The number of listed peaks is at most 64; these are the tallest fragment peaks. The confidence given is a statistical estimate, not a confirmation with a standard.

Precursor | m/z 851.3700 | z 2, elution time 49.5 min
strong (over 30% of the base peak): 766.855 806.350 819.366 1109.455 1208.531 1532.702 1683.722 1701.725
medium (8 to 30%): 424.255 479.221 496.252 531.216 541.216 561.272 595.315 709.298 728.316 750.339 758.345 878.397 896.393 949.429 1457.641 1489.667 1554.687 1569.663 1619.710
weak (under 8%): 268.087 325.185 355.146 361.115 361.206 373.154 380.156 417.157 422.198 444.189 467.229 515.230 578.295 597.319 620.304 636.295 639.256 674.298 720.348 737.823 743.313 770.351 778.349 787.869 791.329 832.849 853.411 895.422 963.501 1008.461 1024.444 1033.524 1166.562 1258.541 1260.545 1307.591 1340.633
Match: M[+15.9949]PQASFQEM[+15.9949]AGMVDK (0.85)
Molecular formula: C70H112N18O25S3; Monoisotopic mass: 1700.7208 Da; Error: +2.7 ppm; Explained intensity: 33%; Backbone bonds with an ion: 9 of 14; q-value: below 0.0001; Order taken from the database: E8-M9, A10-M12, V13-K15
Interpreted peaks: {"p": 1701.725, "p-CH4SO++": 819.366, "b7": 806.350, "y14": 1554.687, "y13": 1457.641, "y8": 896.393, "b5": 531.216, "b4": 444.189, "a7": 778.349, "y3": 361.206, "b3": 373.154, "y11": 1258.541, "y6": 620.304, "y9": 1024.444, "b3-H2O": 355.146}

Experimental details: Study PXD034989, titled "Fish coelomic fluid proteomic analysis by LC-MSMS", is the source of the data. The digest was prepared with trypsin. Analysis was carried out on timsTOF Pro.